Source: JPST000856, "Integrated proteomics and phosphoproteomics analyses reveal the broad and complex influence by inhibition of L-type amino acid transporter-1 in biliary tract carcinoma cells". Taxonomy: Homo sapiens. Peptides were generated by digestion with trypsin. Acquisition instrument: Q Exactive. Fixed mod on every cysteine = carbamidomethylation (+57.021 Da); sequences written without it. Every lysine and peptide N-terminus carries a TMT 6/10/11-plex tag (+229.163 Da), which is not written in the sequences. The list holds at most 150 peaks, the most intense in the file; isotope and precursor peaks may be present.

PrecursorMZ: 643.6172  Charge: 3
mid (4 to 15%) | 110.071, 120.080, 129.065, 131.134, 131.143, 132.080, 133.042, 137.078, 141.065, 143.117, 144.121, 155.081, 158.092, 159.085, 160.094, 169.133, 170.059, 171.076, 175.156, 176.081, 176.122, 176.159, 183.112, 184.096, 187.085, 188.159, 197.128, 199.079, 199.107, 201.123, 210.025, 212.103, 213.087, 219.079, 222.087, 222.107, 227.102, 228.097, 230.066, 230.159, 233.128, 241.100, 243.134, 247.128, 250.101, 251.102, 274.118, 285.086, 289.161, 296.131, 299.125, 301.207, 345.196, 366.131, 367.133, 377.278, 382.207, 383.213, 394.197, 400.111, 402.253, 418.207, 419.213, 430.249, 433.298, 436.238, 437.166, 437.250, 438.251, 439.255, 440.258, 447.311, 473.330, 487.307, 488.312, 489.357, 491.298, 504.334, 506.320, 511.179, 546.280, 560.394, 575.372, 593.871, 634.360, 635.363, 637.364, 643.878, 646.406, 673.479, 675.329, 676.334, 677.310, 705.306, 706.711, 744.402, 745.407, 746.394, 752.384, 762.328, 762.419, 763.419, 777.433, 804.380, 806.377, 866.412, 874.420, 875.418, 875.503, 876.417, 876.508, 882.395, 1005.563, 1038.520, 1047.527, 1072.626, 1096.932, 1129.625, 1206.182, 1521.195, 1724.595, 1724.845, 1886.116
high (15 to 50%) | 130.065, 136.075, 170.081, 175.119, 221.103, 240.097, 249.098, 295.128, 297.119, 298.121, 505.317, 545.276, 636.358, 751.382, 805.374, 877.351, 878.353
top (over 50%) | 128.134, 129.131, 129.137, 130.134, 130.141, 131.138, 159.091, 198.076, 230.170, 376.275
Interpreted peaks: y1 376.275; tag reporter 130.141; tag reporter 129.131; tag reporter 129.137; tag reporter 130.134; cleaved tag 230.170; imm. W 159.091; tag reporter 128.134; tag reporter 131.138; b6 877.351; y2 505.317; b3 545.276; y3 636.358; y4 751.382; b6 M+1 878.353; y1 M+1 377.278; y2 M+1 506.320; b2 430.249; b4 705.306; b1 301.207; y2-H2O 487.307; y5 866.412; a4 677.310; a2 402.253; b5 762.328; imm. C(cam) 133.042; tag reporter 131.143; imm. W M+1 160.094; b3 M+1 546.280; y4 M+1 752.384; y3 M+1 637.364; y2-H2O M+1 488.312; tag reporter 131.134
Peptide candidates: {"AEDCGDWDDMEK": "confident"}
Formula: C74[13C]8H123N17[15N]2O30S2
Precursor mass error: -1.9 ppm
Backbone bonds with an ion: 11 of 11
From protein: Beta/gamma crystallin domain-containing protein 1 (CRYBG1, Q9Y4K1)
Protein positions: 400-411
Observed mass: 1927.830 Da
Order not shown by the fragments: none